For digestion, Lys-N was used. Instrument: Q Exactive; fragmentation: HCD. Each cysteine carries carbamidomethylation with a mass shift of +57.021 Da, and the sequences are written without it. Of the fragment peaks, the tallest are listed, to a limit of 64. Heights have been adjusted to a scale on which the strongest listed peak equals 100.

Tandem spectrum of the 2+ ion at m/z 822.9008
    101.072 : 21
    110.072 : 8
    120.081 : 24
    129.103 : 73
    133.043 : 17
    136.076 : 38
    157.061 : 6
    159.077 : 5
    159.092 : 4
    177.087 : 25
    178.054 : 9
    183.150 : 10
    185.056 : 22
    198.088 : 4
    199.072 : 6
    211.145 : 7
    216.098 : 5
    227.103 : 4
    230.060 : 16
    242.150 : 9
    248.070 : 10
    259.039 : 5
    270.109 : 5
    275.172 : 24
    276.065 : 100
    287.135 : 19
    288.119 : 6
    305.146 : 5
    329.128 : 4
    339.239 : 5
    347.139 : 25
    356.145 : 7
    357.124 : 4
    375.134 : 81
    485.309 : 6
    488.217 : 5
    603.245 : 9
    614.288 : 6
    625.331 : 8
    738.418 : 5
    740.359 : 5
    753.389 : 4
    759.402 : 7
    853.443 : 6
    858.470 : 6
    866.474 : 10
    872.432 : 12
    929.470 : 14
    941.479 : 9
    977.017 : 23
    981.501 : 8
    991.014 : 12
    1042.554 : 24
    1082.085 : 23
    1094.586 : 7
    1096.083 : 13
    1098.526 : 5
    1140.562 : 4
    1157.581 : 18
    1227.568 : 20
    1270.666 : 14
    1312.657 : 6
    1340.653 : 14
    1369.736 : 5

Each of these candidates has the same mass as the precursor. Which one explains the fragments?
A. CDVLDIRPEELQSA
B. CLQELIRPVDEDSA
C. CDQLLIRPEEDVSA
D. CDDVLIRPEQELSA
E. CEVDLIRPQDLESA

Best fit: A
Count of matched b and y ions: 16 for A, 1 for B, 3 for C, 8 for D and 1 for E.

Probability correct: 99%
Assigned peaks:
m/z 101.072: imm Q
m/z 133.043: a1+
m/z 159.077: y2-H2O+
m/z 177.087: y2+
m/z 198.088: QS-H2O internal
m/z 216.098: QS internal
m/z 227.103: PE internal
m/z 242.150: LQ internal
m/z 248.070: a2+
m/z 276.065: b2+
m/z 287.135: y3-H2O+
m/z 288.119: y3-NH3+
m/z 305.146: y3+
m/z 347.139: a3+
m/z 356.145: PEE internal
m/z 357.124: b3-H2O+
m/z 375.134: b3+
m/z 488.217: b4+
m/z 603.245: b5+
m/z 614.288: b10++
m/z 872.432: b7+
m/z 929.470: y8+
m/z 1042.554: y9+
m/z 1098.526: b9+
m/z 1140.562: y10-NH3+
m/z 1157.581: y10+
m/z 1227.568: b10+
m/z 1270.666: y11+
m/z 1312.657: a11+
m/z 1340.653: b11+
m/z 1369.736: y12+